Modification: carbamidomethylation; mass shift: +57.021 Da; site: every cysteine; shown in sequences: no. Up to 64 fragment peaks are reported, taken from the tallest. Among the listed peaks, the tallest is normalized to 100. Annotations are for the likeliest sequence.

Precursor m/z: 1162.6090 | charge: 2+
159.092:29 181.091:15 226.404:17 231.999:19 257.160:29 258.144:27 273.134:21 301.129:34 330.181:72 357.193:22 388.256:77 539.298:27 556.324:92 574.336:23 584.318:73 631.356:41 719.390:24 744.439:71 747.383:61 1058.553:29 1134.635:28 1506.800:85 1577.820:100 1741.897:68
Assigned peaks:
| m/z | ion |
|---|---|
| 159.092 | immonium W |
| 257.160 | y2-H2O |
| 258.144 | y2-NH3 |
| 273.134 | internal HY-CO |
| 301.129 | internal HY |
| 330.181 | b3-H2O |
| 357.193 | internal LGW |
| 388.256 | y3 |
| 556.324 | y4-H2O |
| 574.336 | y4 |
| 584.318 | b5 |
| 631.356 | y5 |
| 719.390 | a6 |
| 744.439 | y6 |
| 747.383 | b6 |
| 1134.635 | y9 |
| 1506.800 | y13 |
| 1577.820 | y14 |
Sequences that fit:
1) FSLVHYAGTVDYNILGWLQK, probability 90%
Modifications: none; Monoisotopic mass: 2323.2001 Da; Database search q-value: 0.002; Organism: Mus musculus; Measured neutral mass: 2323.203 Da; Stretches of unproven order: F1-H5, G8-D11, Y12-I14, L18-K20

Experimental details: Sampled organism(s): Mus musculus. Sample details: material: soleus muscle fiber sarcoplasm, laser-microdissected; extract: tryptic digest. The protease used was trypsin. Acquired on Q Exactive.